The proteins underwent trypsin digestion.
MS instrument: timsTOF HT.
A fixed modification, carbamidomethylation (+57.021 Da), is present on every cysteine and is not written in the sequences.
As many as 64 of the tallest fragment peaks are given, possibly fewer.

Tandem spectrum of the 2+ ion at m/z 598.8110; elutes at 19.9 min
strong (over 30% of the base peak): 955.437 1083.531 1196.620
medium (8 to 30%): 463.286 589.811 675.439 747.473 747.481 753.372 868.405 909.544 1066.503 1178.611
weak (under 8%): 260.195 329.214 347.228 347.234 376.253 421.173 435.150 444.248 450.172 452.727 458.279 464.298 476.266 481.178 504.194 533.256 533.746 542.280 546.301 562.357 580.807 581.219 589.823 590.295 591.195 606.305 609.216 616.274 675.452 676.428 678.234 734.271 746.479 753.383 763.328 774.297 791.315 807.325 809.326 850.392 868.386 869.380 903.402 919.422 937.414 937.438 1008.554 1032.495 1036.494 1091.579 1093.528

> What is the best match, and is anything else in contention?
LKSDYNESLK
Estimated probability: 0.99

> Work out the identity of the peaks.
y2: 260.195
b3: 329.214
y3: 347.228
b4: 444.248
y4: 476.266
y9-H2O++: 533.256
y9-NH3++: 533.746
y9++: 542.280
precursor-H2O++: 589.811
precursor-NH3++: 590.295
y6: 753.383
b7: 850.392
y7: 868.405
b8-H2O: 919.422
b8: 937.438
y8: 955.437
b9-H2O: 1032.495
y9-NH3: 1066.503
y9: 1083.531
precursor: 1196.620
Another precursor seems to contribute: NGNYALVSTKK/2 at m/z 597.83, with y3 376.253, y4 463.286, y5 562.357, y6 675.439, y7 746.479, y8 909.544